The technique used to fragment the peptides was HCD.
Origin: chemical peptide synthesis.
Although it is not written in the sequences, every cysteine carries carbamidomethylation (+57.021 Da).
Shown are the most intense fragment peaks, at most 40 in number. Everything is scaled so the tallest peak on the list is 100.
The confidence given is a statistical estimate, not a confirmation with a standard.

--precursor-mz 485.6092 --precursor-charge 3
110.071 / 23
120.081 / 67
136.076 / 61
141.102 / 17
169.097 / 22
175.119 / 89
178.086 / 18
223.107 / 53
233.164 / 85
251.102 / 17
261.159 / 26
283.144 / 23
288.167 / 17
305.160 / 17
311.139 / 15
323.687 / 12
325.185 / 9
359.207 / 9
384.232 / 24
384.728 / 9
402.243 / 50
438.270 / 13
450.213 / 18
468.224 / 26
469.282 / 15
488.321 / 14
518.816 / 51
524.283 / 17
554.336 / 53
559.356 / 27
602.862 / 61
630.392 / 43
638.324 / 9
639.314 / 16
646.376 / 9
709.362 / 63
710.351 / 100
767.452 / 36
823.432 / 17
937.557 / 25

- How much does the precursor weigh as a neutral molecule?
  1453.806 Da, where the mass equals 3 times (m/z − 1.00728).

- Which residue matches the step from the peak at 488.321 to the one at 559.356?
  A difference of 71.035 is observed; it matches alanine (A), residue mass 71.037.

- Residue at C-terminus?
  Arginine, written R.

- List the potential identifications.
  YSPAVGLHAAVTLR [near certain]

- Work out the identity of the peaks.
  110.071 is H immonium | 136.076 is Y immonium | 141.102 is int. PA-CO | 169.097 is int. PA | 175.119 is y1 | 223.107 is a2 | 251.102 is b2 | 325.185 is int. PAVG | 384.232 is y7^2 | 402.243 is y12^3 | 438.270 is int. PAVGL | 469.282 is y9^2 | 488.321 is y4 | 518.816 is y10^2 | 554.336 is y11^2 | 559.356 is y5 | 602.862 is y12^2 | 630.392 is y6 | 646.376 is y13^2 | 767.452 is y7 | 937.557 is y9